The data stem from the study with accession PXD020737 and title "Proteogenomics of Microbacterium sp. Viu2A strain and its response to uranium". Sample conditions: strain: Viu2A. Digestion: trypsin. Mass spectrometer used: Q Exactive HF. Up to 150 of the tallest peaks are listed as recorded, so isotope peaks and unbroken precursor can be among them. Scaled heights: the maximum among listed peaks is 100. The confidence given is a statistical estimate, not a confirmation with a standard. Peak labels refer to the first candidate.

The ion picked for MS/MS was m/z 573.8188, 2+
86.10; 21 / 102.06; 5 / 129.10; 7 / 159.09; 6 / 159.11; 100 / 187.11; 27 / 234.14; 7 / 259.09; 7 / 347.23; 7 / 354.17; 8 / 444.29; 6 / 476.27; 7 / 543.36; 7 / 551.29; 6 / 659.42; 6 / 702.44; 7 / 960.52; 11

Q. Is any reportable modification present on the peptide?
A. No, there is none to report.

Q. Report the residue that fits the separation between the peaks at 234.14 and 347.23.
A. The residue matching the gap of 113.09 is leucine or isoleucine (L/I), residue mass 113.08.

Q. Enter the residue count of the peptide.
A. 10 residues.

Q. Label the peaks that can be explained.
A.
| m/z | ion |
|---|---|
| 234.14 | y2 +SK |
| 347.23 | y3 +I |
| 476.27 | y4 +E |
| 702.44 | y6 +LL |
| 960.52 | y8 +EE |
| 187.11 | b2 +SV |
| 129.10 | y1-H2O |
| 159.11 | a2 |
| 259.09 | EE internal |
| 86.10 | imm(L/I) |
| 102.06 | imm(E) |

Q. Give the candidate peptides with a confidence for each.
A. SVEELLEISK - confident

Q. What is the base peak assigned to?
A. It is a2 at m/z 159.11: the first 2 residues (SV), charge 1+, minus CO.